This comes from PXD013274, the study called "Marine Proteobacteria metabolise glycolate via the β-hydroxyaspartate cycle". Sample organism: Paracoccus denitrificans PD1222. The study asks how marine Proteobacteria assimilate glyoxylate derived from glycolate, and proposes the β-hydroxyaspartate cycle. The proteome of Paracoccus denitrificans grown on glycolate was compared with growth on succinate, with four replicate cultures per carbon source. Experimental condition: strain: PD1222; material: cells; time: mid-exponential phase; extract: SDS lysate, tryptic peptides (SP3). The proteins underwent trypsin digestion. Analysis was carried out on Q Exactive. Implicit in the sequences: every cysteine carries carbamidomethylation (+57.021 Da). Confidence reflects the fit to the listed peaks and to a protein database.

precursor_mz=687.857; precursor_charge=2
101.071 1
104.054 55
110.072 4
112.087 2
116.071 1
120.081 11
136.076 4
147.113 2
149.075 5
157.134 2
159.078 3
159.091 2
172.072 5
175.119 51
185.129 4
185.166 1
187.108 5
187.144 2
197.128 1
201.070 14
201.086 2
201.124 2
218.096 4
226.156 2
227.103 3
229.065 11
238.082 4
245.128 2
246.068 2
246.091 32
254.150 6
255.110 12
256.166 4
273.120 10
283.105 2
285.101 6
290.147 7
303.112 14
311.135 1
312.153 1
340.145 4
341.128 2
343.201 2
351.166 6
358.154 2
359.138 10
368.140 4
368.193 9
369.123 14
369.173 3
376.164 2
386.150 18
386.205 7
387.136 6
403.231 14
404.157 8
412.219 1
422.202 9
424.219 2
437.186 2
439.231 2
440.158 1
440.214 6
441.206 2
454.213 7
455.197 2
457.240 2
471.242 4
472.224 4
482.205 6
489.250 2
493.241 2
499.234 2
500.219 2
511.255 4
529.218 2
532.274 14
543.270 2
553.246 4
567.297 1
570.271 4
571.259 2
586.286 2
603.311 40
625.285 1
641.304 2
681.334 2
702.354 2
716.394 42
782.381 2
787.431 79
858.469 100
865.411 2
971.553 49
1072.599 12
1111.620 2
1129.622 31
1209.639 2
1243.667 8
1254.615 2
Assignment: MNGTLAALAEIDR (99%)
PTMs: none
Elemental formula: C57H99N17O20S
Residues the ladder does not order: none
Explained peaks:
ion	m/z
y1	175.119
y2	290.147
y3	403.231
y4	532.274
y5	603.311
y6	716.394
y7	787.431
y8	858.469
y9	971.553
y10	1072.599
y11	1129.622
y12	1243.667
b2	246.091
b3	303.112
b4	404.157
y2-NH3	273.120
y3-NH3	386.205
y5-NH3	586.286
y11-H2O	1111.620
b2-NH3	229.065
b3-H2O	285.101
b4-H2O	386.150
b4-NH3	387.136
b5-H2O	499.234
b5-NH3	500.219
b6-H2O	570.271
b6-NH3	571.259
b7-H2O	641.304
a2	218.096
a4	376.164
internal LA-CO	157.134
internal GT	159.078
internal NG	172.072
internal LA	185.129
internal AE	201.086
internal LAA	256.166
internal GTLA	343.201
imm(M)	104.054
imm(R-NH3)	112.087